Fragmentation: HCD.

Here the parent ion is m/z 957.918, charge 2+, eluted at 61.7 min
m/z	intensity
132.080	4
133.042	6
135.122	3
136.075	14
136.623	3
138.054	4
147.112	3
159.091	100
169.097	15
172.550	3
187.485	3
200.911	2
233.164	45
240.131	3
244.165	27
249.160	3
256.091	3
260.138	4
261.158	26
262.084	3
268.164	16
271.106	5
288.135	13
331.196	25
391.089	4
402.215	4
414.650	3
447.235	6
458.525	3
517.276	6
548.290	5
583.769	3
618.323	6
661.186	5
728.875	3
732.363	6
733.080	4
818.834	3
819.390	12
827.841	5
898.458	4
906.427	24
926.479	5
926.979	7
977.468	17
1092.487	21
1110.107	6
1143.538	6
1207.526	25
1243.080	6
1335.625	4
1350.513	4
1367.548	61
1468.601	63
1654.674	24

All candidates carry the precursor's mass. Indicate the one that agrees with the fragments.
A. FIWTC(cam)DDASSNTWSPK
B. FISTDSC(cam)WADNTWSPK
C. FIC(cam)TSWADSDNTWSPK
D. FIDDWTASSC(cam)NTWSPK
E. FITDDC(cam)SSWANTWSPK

A: FIWTC(cam)DDASSNTWSPK. Number of matched b and y ions: 18 for A, 9 for B, 9 for C, 9 for D and 9 for E.

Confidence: 99%
Identified fragments: 147.112 (y1), 244.165 (y2), 331.196 (y3), 517.276 (y4), 618.323 (y5), 732.363 (y6), 819.390 (y7), 906.427 (y8), 977.468 (y9), 1092.487 (y10), 1207.526 (y11), 1367.548 (y12), 1468.601 (y13), 1654.674 (y14), 827.841 (y14++), 261.158 (b2), 447.235 (b3), 548.290 (b4), 1350.513 (y12-NH3), 818.834 (y14-H2O++), 233.164 (a2), 260.138 (internal WT-CO), 262.084 (internal TC(cam)), 288.135 (internal WT), 391.089 (internal C(cam)DD), 133.042 (imm. C(cam)), 159.091 (imm. W)